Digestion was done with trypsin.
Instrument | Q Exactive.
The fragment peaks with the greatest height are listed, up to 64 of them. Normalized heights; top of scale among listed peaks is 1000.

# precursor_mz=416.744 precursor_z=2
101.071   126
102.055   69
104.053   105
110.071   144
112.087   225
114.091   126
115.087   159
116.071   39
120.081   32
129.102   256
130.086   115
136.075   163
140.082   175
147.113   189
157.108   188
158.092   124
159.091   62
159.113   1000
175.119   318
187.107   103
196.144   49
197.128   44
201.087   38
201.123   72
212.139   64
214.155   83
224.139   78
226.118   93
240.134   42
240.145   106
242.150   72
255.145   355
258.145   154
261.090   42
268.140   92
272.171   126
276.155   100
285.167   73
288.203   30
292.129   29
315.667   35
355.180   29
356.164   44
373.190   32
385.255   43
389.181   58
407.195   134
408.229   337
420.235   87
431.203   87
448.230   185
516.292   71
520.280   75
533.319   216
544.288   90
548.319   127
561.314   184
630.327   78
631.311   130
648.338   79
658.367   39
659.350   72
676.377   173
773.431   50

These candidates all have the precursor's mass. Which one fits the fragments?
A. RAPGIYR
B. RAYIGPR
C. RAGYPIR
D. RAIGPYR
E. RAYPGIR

Answer C: RAGYPIR. The counts of b and y ions that match are 3 for A, 5 for B, 8 for C, 3 for D and 4 for E.

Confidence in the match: almost certain
Marked peaks:
175.119,y1
288.203,y2
385.255,y3
548.319,y4
676.377,y6
285.167,b3
448.230,b4
658.367,b6
157.108,y1-H2O
158.092,y1-NH3
659.350,y6-NH3
268.140,b3-NH3
431.203,b4-NH3
420.235,a4
408.229,precursor-NH3++
292.129,internal AGY
389.181,internal AGYP
112.087,R-NH3 immonium
136.075,Y immonium